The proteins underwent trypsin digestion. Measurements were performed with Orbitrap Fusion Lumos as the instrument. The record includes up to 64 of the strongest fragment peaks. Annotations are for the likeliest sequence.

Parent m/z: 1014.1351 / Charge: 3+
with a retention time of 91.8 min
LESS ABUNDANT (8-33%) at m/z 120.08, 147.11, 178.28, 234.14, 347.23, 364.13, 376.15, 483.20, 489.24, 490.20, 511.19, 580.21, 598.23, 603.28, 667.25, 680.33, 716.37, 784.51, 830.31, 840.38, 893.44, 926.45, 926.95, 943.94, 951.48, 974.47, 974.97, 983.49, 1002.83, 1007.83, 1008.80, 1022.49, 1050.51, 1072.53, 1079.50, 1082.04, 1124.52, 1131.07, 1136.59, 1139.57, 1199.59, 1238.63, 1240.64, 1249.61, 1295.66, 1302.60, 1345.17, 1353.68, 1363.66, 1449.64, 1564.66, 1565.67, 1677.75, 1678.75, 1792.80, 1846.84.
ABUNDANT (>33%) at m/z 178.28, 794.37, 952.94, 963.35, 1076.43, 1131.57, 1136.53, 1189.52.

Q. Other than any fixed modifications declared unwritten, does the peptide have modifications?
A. Yes. Modification entry: cyclisation to pyroglutamate on the N-terminus, oxidation on M12 and oxidation on M23.

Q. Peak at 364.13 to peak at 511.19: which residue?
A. The spacing of 147.06 matches phenylalanine (F), whose residue mass is 147.07.

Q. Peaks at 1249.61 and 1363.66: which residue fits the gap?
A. The gap is 114.05, which matches asparagine (N), residue mass 114.04.

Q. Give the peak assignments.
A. 120.08 F immonium, 147.11 y1, 234.14 y2, 347.23 y3, 364.13 b3, 376.15 int(LM[Oxidation]D), 483.20 a4, 489.24 int(ILM[Oxidation]D), 490.20 int(M[Oxidation]DLN), 511.19 b4, 580.21 b5-H2O, 598.23 b5, 667.25 b6-H2O, 680.33 y6, 794.37 y7, 830.31 b7-H2O, 893.44 y8, 926.45 y17 2+, 926.95 y17 2+ iso1, 943.94 b16-H2O 2+, 952.94 b16 2+, 963.35 b8, 974.47 y18-NH3 2+, 974.97 y18-NH3 2+ iso1, 1022.49 y9, 1072.53 y11-CH4SO, 1076.43 b9, 1079.50 y10, 1136.53 y11, 1189.52 b10, 1249.61 y12, 1302.60 b11, 1363.66 y13, 1449.64 b12, 1564.66 b13, 1565.67 b13 iso1, 1677.75 b14, 1678.75 b14 iso1

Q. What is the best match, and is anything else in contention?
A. [Gln->pyro-Glu]-QHDFSSYDLILM[Oxidation]DLNLGGEVNGM[Oxidation]ELSK
How sure: 0.99

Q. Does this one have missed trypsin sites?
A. It has none.